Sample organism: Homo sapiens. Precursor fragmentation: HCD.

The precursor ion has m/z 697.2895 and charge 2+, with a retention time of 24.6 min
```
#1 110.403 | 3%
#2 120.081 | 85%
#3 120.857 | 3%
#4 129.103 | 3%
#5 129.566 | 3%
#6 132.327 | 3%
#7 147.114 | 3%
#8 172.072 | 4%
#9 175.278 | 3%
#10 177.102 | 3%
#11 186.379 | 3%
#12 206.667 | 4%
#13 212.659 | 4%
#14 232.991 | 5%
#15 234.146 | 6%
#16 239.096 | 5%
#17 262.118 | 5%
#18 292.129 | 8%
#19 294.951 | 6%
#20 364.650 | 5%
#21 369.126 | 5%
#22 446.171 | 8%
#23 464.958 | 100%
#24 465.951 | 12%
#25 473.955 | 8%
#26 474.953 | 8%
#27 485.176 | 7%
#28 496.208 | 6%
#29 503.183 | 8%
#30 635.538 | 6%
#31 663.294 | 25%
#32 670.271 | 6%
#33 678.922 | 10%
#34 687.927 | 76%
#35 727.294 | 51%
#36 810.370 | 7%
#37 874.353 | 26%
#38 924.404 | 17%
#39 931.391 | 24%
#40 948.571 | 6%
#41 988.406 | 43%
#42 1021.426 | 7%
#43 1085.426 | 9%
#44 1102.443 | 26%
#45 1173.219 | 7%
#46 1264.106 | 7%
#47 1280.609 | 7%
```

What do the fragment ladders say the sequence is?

Since the precursor at m/z 697.2895 has charge 2+, its neutral mass is 1392.564 Da.

The y-ion series, read from the C-terminus, with a start of 19.018 (water plus a proton):
y1 147.114: +128.096 = K
y2 234.146: +87.032 = S
y4 496.208: +262.062 = a gap that may be D + M(+15.99), or M + M (this step gives no order)
y6 670.271: +174.063 = a mass that would fit S + S
y7 727.294: +57.023 = G
y8 874.353: +147.059 = F
y9 931.391: +57.038 = G
y10 988.406: +57.015 = G
y11 1102.443: +114.037 = N
What is left from the last y ion to MH+: 291.13 = a gap that may be Q + Y (this step gives no order)

From these steps alone: (291.13 Da)NGGFG(174.063 Da)(262.062 Da)SK.

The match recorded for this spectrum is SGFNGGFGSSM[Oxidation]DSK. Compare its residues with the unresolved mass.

291.13: SGF, 291.122 by calculation
174.063: SS, 174.064 by calculation
262.062: M[Oxidation]D, 262.062 by calculation
The whole peptide comes to 1392.562 Da, against 1392.564 measured.

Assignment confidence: 0.99
Marked peaks:
147.114 → y1
234.146 → y2
496.208 → y4
670.271 → y6
727.294 → y7
874.353 → y8
931.391 → y9
988.406 → y10
1102.443 → y11
292.129 → b3
129.103 → y1-H2O
663.294 → y7-CH4SO
810.370 → y8-CH4SO
924.404 → y10-CH4SO
1085.426 → y11-NH3
446.171 → b5-NH3
503.183 → b6-NH3
172.072 → internal-NG
262.118 → internal-FN
120.081 → Imm-F